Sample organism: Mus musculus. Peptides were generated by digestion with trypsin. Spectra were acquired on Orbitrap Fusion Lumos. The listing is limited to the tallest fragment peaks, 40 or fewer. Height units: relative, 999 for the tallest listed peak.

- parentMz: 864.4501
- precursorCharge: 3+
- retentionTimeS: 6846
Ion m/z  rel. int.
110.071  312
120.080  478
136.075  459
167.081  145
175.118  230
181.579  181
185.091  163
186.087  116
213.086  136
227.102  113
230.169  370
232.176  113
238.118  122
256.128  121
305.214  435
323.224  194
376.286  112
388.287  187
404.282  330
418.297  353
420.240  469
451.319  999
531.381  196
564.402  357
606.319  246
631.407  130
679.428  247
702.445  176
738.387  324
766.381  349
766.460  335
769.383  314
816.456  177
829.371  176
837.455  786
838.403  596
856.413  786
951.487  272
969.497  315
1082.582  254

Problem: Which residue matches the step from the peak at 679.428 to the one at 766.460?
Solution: Peak-to-peak difference 87.032; matches serine (S), residue mass 87.032.

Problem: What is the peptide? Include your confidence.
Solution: (tmtpro)-DWYSILGADPSANMSDLK(tmtpro) (very strong, 99%)

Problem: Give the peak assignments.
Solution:
- immonium Y, 136.075
- internal PS-H2O, 167.081
- internal PS, 185.091
- internal AN, 186.087
- internal DP, 213.086
- internal PSA-H2O, 238.118
- internal PSA, 256.128
- cleaved tag, 305.214
- b1, 420.240
- y1, 451.319
- y2, 564.402
- b2, 606.319
- y3, 679.428
- y4, 766.460
- b3, 769.383
- b4-H2O, 838.403
- b4, 856.413
- b5-H2O, 951.487
- b5, 969.497
- b6, 1082.582

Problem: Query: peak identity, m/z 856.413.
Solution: m/z 856.413 corresponds to b4, i.e. the first 4 residues (DWYS), charge 1+.